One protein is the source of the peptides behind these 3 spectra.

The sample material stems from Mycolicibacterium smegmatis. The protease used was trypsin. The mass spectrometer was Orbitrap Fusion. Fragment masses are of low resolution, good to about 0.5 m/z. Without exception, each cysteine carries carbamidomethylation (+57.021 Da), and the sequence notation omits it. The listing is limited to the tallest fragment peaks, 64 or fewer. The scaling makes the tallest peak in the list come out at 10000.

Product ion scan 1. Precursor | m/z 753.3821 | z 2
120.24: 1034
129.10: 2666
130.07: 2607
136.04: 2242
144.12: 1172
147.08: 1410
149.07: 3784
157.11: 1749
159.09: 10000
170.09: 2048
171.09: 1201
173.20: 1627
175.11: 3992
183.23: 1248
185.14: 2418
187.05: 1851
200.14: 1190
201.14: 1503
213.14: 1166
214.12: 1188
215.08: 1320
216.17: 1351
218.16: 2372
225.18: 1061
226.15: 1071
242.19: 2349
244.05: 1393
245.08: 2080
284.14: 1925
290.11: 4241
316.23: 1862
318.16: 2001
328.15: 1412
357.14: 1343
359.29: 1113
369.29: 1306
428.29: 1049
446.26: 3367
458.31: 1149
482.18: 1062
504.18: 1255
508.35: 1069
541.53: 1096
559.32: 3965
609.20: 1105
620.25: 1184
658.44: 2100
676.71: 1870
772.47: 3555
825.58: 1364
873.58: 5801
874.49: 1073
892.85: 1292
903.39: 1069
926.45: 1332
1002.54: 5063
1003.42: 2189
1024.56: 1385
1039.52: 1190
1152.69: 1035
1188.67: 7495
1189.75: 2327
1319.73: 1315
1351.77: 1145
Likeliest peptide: WMWETNVLGTLR, 0.99
Peak annotations: y1-H2O 157.11, y1 175.11, a2 290.11, b2 318.16, y4-H2O or y8-H2O 2+ 428.29, y4 446.26, b3 504.18, y5 559.32, y6 658.44, y7 772.47, y8 873.58, y8 isotope 874.49, y9 1002.54, y9 isotope 1003.42, y10 1188.67, y10 isotope 1189.75, y11 1319.73

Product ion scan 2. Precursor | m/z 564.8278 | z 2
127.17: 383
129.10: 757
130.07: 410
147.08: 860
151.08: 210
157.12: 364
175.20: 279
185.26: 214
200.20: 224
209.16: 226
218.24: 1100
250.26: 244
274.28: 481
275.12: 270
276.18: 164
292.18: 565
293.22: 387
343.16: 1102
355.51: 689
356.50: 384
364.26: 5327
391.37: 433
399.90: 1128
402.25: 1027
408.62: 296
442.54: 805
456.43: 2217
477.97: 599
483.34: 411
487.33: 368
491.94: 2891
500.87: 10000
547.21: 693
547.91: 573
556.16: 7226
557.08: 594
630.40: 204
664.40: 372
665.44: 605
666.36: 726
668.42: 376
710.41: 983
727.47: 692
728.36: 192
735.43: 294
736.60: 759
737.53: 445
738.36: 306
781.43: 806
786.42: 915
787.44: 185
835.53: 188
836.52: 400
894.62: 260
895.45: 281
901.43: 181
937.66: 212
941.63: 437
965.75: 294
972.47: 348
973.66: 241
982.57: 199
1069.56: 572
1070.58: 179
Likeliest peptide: RADRIDALAK, 0.99
Peak annotations: y1 147.08, y2 218.24, b3 343.16, b6 2+ 364.26, b7 2+ 399.90, y4 402.25, b8 2+ 456.43, b9 2+ 491.94, precursor-H2O 2+ 556.16, y6 630.40, b6-NH3 710.41, b6 727.47, b6 isotope 728.36, b7-NH3 781.43, y7 786.42, y7 isotope 787.44, y9 972.47, y9 isotope 973.66, b9 982.57

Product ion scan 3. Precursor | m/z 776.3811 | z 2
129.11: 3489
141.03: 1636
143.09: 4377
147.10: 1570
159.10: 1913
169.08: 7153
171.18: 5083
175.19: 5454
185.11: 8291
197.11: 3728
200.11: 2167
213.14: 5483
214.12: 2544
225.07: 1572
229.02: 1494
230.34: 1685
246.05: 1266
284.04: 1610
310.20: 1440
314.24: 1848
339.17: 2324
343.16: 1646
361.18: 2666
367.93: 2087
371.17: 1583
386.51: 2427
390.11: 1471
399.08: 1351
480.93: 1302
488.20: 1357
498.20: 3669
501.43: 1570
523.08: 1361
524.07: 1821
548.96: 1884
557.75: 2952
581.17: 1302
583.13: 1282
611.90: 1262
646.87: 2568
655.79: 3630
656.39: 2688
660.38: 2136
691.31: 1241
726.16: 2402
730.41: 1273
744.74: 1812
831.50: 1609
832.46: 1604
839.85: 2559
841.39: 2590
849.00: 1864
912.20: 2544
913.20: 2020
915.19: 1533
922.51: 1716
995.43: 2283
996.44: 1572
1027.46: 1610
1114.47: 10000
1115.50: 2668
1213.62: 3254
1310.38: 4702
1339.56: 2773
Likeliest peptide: GLAPVSDADLDHWR, 0.99
Peak annotations: a2 143.09, immonium W 159.10, b2 171.18, y1 175.19, b4 339.17, y2-H2O 343.16, y2 361.18, y3 498.20, y9 2+ 557.75, y11 2+ 655.79, y12 2+ 691.31, y5 726.16, y6 841.39, y7 912.20, y8 1027.46, y9 1114.47, y9 isotope 1115.50, y10 1213.62, y11 1310.38

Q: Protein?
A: Short-chain dehydrogenase/reductase SDR (MSMEI_0908, I7FEW0).

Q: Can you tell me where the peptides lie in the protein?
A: RADRIDALAK (41-50), GLAPVSDADLDHWR (89-102), WMWETNVLGTLR (103-114).

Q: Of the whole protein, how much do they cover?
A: 36 of its 249 residues (14%).